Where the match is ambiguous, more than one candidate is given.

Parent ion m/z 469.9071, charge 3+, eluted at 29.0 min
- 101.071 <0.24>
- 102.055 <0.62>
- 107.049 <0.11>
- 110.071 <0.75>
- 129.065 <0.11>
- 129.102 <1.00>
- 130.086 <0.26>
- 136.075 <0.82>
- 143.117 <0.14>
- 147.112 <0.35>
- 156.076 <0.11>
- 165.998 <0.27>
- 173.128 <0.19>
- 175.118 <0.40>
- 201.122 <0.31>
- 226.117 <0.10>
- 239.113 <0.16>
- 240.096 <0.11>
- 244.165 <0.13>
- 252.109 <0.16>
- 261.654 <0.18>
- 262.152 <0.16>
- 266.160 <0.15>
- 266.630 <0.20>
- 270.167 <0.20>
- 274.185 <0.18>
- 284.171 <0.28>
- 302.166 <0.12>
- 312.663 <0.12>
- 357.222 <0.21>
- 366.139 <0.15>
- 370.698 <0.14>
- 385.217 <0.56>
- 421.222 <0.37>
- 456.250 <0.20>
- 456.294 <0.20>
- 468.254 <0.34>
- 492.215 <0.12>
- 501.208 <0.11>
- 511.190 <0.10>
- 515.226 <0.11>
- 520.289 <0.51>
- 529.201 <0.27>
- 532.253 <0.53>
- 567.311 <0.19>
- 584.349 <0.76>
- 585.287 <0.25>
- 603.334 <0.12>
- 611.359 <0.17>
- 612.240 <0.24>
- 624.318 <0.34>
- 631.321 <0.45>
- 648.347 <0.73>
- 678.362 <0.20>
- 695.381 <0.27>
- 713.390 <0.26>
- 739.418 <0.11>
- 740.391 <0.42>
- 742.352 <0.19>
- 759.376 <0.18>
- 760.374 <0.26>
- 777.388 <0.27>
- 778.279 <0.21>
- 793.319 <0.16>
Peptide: KQQM[+15.9949]VEQVM[+15.9949]VR, probability 99%
Mods: oxidation on M4 and oxidation on M9; Precursor mass error: -1.1 ppm; Intensity explained: 42%; Bonds covered: 8 of 10; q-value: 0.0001; Observed mass: 1406.699 Da; Residues the ladder does not order: K1-Q3
Ions assigned:
101.071 → immonium Q
102.055 → immonium E
175.118 → y1
266.630 → b4++
274.185 → y2
357.222 → a3
385.217 → b3
421.222 → y3
456.294 → y4-CH4SO
468.254 → b4-CH4SO
515.226 → b4-NH3
520.289 → y4
532.253 → b4
584.349 → y5-CH4SO
631.321 → b5
648.347 → y5
713.390 → y6-CH4SO
742.352 → b6-H2O
759.376 → y6-H2O
777.388 → y6

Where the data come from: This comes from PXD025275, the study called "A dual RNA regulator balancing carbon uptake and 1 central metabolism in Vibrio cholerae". The sample material stems from Vibrio cholerae O1 biovar El Tor str. N16961. Sample details: material: cell lysate immunoprecipitate; genotype: wild type with SPA-tagged vcdP over-expression plasmid; treatment: anti-FLAG pull-down; medium: LB; time: mid-log phase. enzyme=trypsin. Data were collected with HCD fragmentation on Q Exactive Plus.